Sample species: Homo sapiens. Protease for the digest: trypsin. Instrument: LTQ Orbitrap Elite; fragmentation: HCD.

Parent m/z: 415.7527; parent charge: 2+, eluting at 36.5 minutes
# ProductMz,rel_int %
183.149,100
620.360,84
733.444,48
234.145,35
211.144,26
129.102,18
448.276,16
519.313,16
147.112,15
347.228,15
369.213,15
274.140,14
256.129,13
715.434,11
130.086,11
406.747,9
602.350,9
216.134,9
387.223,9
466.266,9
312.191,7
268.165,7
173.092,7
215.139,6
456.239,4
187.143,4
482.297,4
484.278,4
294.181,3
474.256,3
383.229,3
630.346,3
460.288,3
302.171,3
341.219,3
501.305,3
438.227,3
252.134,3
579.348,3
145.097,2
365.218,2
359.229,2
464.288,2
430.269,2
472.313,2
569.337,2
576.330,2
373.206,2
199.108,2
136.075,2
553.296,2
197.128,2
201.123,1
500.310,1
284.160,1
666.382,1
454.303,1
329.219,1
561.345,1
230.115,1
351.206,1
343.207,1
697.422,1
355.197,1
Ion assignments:
147.112  y1
234.145  y2
347.228  y3
448.276  y4
519.313  y5
620.360  y6
733.444  y7
211.144  b2
312.191  b3
383.229  b4
484.278  b5
129.102  y1-H2O
130.086  y1-NH3
216.134  y2-H2O
329.219  y3-H2O
430.269  y4-H2O
501.305  y5-H2O
602.350  y6-H2O
302.171  y6-NH3 2+
715.434  y7-H2O
294.181  b3-H2O
365.218  b4-H2O
466.266  b5-H2O
579.348  b6-H2O
666.382  b7-H2O
183.149  a2
406.747  precursor-H2O 2+
145.097  int. TA-CO
173.092  int. TA
187.143  int. LT-CO
197.128  int. LT-H2O
201.123  int. LS
215.139  int. LT
256.129  int. TAT-H2O
274.140  int. TAT
373.206  int. ATLS
387.223  int. LTAT
Best match: PLTATLSK (confidence 99%)
Modified residues: none
Formula: C37H67N9O12
Bonds covered: 7 of 7
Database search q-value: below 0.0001
Source protein: Immunoglobulin heavy constant alpha 1 (IGHA1, P01876)
Location: 214-221
Neutral mass: 829.491 Da
Residues whose order the peaks leave open: none